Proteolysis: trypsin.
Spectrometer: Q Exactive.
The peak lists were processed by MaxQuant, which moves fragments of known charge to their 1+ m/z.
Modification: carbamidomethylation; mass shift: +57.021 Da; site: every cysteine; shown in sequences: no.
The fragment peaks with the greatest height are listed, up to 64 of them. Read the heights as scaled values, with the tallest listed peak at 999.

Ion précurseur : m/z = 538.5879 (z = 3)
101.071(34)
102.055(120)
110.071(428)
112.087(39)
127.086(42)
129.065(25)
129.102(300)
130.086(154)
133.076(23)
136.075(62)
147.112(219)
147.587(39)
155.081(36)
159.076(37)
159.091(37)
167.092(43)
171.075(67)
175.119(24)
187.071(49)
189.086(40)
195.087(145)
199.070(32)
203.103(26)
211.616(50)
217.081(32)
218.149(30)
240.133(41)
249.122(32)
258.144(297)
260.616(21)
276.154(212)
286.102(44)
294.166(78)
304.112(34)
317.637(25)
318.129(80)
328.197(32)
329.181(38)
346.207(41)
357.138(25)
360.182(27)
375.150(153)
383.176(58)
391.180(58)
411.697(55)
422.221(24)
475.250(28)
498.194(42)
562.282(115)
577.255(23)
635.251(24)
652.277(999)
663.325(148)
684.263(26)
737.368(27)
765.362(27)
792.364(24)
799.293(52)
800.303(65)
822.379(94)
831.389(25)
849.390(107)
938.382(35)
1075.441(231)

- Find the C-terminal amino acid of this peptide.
  Residue: lysine (K).

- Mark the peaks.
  {"101.071": "imm. Q", "102.055": "imm. E", "110.071": "imm. H", "112.087": "imm. R-NH3", "129.102": "y1-H2O+", "130.086": "y1-NH3+", "147.112": "y1+", "147.587": "b2++", "159.076": "internal GE-CO", "171.075": "internal TS-H2O", "187.071": "internal GE", "189.086": "internal TS", "199.070": "internal SE-H2O", "203.103": "b3-NH3++", "211.616": "b3++", "217.081": "internal SE", "218.149": "y2+", "260.616": "b4-NH3++", "276.154": "b2-H2O+", "294.166": "b2+", "317.637": "b5-H2O++", "318.129": "b5-NH3++", "328.197": "y3-H2O+", "329.181": "y3-NH3+", "346.207": "y3+", "375.150": "internal GETS", "411.697": "b7++", "422.221": "b3+", "475.250": "y4+", "562.282": "y5+", "635.251": "b5-NH3+", "652.277": "b5+", "663.325": "y6+", "737.368": "a6+", "765.362": "b6+", "792.364": "y7+", "822.379": "b7+", "831.389": "y8-H2O+", "849.390": "y8+"}

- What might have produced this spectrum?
  #1 RHQDDLGETSEQAK (confidence 99%)

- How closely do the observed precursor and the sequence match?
  Calculated m/z: 538.5887; error: -1.4 ppm.

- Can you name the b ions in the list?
  b2, b3, b5, b6 and b7.

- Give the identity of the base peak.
  The ion at m/z 652.277 is b5+, corresponding to the first 5 residues (RHQDD), charge 1+.